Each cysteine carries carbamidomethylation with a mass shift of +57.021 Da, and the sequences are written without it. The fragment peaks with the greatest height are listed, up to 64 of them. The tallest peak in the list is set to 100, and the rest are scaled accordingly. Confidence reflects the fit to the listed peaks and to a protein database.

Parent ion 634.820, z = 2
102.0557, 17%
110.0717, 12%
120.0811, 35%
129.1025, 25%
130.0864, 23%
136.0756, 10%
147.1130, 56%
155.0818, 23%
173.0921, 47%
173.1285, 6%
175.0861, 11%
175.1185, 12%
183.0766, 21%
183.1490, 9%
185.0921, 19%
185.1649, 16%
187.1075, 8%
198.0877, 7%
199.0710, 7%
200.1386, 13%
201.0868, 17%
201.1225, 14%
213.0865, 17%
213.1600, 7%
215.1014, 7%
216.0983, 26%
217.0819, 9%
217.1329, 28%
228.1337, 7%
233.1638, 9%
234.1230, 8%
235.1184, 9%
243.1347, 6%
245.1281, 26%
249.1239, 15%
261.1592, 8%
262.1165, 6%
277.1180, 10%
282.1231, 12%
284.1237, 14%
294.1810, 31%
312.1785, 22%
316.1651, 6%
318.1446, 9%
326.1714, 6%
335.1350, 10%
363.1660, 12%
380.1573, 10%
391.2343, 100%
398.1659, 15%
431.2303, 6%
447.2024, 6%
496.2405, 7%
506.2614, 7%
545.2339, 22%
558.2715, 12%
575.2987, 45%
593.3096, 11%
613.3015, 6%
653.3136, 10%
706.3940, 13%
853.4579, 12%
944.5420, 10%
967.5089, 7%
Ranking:
* EATNFLW(+15.99)PFK: 90%
Mods: oxidation on W7
Elemental formula: C62H85N13O16
Explained intensity: 64%
Neutral mass: 1267.625 Da
Stretches of unproven order: E1-A2
Fragment ions: 102.06 (a1); 120.08 (imm F); 129.10 (y1-18); 130.09 (y1-17); 147.11 (y1); 173.09 (a2); 183.08 (b2-18); 198.09 (internal TN-18); 201.09 (b2); 216.10 (internal TN); 217.13 (internal PF-28); 233.16 (internal FL-28); 234.12 (internal NF-28); 245.13 (internal PF); 261.16 (internal FL); 262.12 (internal NF); 284.12 (b3-18); 294.18 (y2); 316.17 (internal LW(+15.99)); 363.17 (internal TNF); 391.23 (y3); 398.17 (b4-18); 447.20 (internal W(+15.99)PF); 545.23 (b5-18); 575.30 (y4-18); 593.31 (y4); 706.39 (y5); 853.46 (y6); 967.51 (y7)

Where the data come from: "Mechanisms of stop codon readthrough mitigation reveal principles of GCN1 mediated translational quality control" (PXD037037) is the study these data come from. Organisms in this study: Caenorhabditis elegans and Homo sapiens. Protein cleavage by trypsin. Note that the data were acquired on Q Exactive HF with HCD fragmentation.